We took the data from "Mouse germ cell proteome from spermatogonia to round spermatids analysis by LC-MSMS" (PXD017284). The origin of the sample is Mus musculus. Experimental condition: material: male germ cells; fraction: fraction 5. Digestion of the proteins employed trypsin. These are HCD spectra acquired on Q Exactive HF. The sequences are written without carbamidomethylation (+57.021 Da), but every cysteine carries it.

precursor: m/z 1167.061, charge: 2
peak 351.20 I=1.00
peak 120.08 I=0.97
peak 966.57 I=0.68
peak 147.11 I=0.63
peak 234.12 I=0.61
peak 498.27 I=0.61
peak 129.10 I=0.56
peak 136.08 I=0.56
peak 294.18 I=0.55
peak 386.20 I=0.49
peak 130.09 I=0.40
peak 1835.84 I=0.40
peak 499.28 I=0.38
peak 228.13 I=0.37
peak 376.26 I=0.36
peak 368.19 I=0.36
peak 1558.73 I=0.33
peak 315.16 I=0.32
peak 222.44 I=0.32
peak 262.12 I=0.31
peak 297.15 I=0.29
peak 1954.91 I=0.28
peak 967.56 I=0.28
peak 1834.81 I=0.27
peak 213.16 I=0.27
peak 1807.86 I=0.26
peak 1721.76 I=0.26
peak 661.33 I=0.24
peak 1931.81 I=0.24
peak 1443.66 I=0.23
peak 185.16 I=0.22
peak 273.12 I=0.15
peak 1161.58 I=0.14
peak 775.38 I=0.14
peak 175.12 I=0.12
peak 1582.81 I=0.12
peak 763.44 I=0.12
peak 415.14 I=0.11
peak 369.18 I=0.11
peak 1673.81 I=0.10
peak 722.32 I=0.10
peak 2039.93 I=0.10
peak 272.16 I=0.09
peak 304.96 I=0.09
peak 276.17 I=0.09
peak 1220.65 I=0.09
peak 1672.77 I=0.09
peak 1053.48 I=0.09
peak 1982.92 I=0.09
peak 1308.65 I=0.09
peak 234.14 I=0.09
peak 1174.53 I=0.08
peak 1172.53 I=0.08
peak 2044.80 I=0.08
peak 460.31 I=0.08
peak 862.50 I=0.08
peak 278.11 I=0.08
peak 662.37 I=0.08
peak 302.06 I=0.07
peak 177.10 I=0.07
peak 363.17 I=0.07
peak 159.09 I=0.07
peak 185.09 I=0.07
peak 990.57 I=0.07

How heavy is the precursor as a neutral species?
Multiplying (m/z − 1.00728) by 2 gives a neutral mass of 2332.107 Da.

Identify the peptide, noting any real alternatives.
{"LNSAIIYDRDFSYNYFGFK": 0.99}

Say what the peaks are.
351.20,y3
120.08,F immonium
147.11,y1
498.27,y4
129.10,y1-H2O
136.08,Y immonium
294.18,y2
386.20,b4
130.09,y1-NH3
1835.84,b15
499.28,b5
228.13,b2
368.19,b4-H2O
1558.73,b13
315.16,b3
297.15,b3-H2O
1834.81,y14
1807.86,a15
1721.76,y13
661.33,y5
1443.66,y11
273.12,int. NSA
1161.58,b10
775.38,y6
369.18,b4-NH3
722.32,y11²⁺
2039.93,b17
276.17,y2-H2O
1672.77,b14
1053.48,y17²⁺
1982.92,b16
1308.65,b11
1172.53,y9
278.11,int. YN

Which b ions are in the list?
b2, b3, b4, b5, b10, b11, b13, b14, b15, b16 and b17.

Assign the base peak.
m/z: 351.20 | Ion: y3 | Description: the last 3 residues (GFK), charge 1+